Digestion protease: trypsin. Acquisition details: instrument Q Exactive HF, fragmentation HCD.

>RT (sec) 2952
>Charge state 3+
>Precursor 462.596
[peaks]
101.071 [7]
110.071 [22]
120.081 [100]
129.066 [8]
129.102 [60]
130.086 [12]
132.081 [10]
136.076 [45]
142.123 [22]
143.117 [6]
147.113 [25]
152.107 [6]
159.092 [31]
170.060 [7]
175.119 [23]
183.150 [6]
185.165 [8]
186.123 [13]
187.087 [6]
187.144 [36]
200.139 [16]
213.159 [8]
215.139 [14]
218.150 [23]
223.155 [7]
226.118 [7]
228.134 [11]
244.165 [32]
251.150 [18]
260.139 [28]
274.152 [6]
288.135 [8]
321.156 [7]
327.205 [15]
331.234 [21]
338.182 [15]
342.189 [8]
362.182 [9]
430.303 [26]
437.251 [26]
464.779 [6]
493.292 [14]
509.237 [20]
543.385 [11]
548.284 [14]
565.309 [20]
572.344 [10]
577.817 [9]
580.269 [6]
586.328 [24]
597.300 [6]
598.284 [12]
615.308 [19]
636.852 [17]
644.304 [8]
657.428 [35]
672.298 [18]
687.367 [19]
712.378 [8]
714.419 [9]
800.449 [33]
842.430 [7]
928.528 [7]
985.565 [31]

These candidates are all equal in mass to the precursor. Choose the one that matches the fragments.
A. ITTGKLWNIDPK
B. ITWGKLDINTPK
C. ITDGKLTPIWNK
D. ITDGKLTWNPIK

ITWGKLDINTPK, listed as B.

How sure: very high
Labelled peaks: 147.113 y1+, 244.165 y2+, 572.344 y5+, 687.367 y6+, 800.449 y7+, 464.779 y8++, 985.565 y9+, 493.292 y9++, 636.852 y11++, 215.139 b2+, 586.328 b5+, 129.102 y1-H2O+, 130.086 y1-NH3+, 327.205 y3-H2O+, 577.817 y10-NH3++, 187.144 a2+, 159.092 W immonium
Likely interfering peptide: HLEEYFQVYR (3+), giving 175.119 y1+, 251.150 b2+, 338.182 y2+, 437.251 y3+, 509.237 b4+, 565.309 y4+, 672.298 b5+, 712.378 y5+